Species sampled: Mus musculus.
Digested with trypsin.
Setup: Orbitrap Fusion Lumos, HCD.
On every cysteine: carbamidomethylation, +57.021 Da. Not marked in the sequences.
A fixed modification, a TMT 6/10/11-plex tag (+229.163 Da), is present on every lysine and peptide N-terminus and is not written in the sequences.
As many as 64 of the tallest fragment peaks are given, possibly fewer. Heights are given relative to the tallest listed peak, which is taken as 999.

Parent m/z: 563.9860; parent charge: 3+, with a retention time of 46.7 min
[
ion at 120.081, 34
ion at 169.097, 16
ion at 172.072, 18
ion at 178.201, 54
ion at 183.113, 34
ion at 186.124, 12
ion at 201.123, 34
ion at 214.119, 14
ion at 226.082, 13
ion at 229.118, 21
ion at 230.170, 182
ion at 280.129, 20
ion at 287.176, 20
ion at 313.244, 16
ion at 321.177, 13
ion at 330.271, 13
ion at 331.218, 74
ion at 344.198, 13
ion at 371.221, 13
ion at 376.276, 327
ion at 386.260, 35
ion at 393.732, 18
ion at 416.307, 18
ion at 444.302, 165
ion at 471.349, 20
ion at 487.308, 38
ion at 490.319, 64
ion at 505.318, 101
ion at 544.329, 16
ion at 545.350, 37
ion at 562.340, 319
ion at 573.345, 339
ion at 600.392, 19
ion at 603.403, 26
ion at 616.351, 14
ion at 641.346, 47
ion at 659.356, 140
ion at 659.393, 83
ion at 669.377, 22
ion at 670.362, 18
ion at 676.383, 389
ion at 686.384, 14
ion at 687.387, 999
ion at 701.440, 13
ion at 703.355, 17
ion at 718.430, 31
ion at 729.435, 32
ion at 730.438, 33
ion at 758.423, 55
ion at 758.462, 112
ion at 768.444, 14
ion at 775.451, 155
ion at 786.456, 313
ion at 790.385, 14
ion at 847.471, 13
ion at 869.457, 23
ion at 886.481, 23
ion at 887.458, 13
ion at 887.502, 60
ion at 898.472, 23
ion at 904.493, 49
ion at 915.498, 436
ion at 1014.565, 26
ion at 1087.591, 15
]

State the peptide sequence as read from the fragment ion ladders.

The neutral mass of the precursor (m/z 563.9860, 3+) is 1688.936 Da.

y-ion series, C-terminus onward, starting at 19.018 (water plus a proton):
y1 376.276: +357.258 = K(+229.16)
y2 505.318: +129.042 = E
y3 562.340: +57.022 = G
y4 676.383: +114.043 = N
y5 775.451: +99.068 = V
y6 904.493: +129.042 = E
How far from the last y ion to MH+? 785.45 = unidentified residues

The b ladder begins at 1.007 (a proton) and is read from the N-terminus:
b1 331.218: +330.211 = T with the terminal +229.16
b2 444.302: +113.084 = L/I
b3 573.345: +129.043 = E
b4 687.387: +114.042 = N
b5 786.456: +99.069 = V
b6 915.498: +129.042 = E
b7 1014.565: +99.067 = V

Match: TLENVEVNGEK, calculated mass 1688.935 Da. Telling L from I takes more than these masses.

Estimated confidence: confident
Marked peaks: 687.387 b4, 915.498 b6, 676.383 y4, 573.345 b3, 376.276 y1, 562.340 y3, 786.456 b5, 230.170 tag ion, 444.302 b2, 775.451 y5, 659.356 y4-NH3, 758.462 a5, 505.318 y2, 659.393 a4, 331.218 b1, 887.502 a6, 758.423 y5-NH3, 904.493 y6, 487.308 y2-H2O, 545.350 a3, 201.123 internal-VE-CO, 1014.565 b7, 898.472 b6-NH3, 886.481 y6-H2O, 669.377 b4-H2O, 229.118 internal-VE, 416.307 a2, 670.362 b4-NH3, 172.072 internal-NG, 544.329 y3-H2O, 768.444 b5-H2O, 214.119 internal-NV, 186.124 internal-NV-CO